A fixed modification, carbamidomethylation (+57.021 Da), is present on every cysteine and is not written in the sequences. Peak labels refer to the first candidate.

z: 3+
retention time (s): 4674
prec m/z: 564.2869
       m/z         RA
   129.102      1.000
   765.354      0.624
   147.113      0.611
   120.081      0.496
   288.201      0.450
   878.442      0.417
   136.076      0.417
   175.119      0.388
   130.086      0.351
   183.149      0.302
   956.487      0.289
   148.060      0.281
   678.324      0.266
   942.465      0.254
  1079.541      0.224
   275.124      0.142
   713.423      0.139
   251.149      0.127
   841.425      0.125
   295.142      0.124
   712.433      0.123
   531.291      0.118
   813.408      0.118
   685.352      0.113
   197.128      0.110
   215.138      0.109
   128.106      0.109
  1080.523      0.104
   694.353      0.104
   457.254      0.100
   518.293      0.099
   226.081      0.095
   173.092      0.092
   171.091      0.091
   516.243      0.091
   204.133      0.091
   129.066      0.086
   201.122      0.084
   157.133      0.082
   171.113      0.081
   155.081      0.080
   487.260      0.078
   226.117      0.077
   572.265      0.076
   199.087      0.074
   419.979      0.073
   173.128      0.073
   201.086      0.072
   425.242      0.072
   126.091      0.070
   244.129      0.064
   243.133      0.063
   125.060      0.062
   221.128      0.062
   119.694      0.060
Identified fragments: y1 (175.119), y2 (288.201), y4 (518.293), y5 (678.324), y6 (765.354), y7 (878.442), b2 (201.086), b5 (572.265), b6 (685.352), b7 (813.408), a2 (173.092)
Possible sequences:
  AEKDQLQLSCTELR: 99%
Modifications: only the fixed ones
Backbone bonds with an ion: 9 of 13
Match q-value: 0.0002
Protein: Cytospin-B (Specc1, Q5SXY1)
Species: Mus musculus
Stretches of unproven order: A1-E2, K3-Q5, T11-E12

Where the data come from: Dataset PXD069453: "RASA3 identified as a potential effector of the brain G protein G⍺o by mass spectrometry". Species: Mus musculus. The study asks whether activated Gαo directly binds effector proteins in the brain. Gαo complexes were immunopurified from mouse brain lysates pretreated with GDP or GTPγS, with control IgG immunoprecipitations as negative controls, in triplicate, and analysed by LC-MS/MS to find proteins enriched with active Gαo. Sample conditions: material: whole brain lysate immunoprecipitate; treatment: control IgG IP; extract: gel plug in-gel tryptic digest. Digestion enzyme: trypsin. Mass spectrometer: Q Exactive Plus.